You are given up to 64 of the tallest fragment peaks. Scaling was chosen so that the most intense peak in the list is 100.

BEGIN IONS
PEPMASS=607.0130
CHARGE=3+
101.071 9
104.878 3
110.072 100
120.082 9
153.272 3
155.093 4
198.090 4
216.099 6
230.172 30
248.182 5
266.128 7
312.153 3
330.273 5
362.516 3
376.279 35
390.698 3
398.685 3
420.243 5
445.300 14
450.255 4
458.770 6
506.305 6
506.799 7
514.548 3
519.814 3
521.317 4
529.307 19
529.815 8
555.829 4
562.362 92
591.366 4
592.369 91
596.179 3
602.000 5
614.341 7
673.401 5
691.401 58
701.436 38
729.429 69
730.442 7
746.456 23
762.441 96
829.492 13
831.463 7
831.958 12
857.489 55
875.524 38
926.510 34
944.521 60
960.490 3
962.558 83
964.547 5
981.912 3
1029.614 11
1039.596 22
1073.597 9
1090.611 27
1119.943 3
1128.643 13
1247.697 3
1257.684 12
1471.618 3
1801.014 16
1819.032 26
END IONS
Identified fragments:
mz,ion
110.072,imm. H
762.441,y4
562.362,y2
592.369,b3
962.558,y6
729.429,b4
944.521,b6
691.401,y3
857.489,b5
875.524,y5
701.436,a4
376.279,y1
926.510,b6-H2O
230.172,whole tag
1090.611,y7
1819.032,p
1039.596,b7-H2O
529.307,b7²⁺
445.300,b2
829.492,a5
1128.643,b8
1257.684,b9
1073.597,y7-NH3
101.071,imm. Q
120.082,imm. F
266.128,int(HQ)
614.341,y8²⁺
216.099,int(QS)
330.273,a1
420.243,b5-H2O²⁺
198.090,int(QS-H2O)
Interpretation: K(tmt)SFHQSLAEWK(tmt)
Assignment confidence: 98%
Molecular formula: C79[13C]8H133N19[15N]2O21
Protein: Sodium/potassium-transporting ATPase subunit beta-3 (Atp1b3, P97370)
Protein positions: 7-17
Protein's organism: Mus musculus
Neutral mass: 1818.017 Da
Order not fixed by the main ion series: K1-S2

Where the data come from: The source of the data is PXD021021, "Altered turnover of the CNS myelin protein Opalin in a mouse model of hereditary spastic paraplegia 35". The sample derives from Mus musculus. Experimental condition: material: brain myelin; mixed conditions: wild type and FA2H knockout at 6, 13 and 17 months. The peptides come from proteins digested with trypsin. Note that the instrument was LTQ Orbitrap Velos. Fragment peaks have been charge-reduced to 1+ wherever their charge could be determined.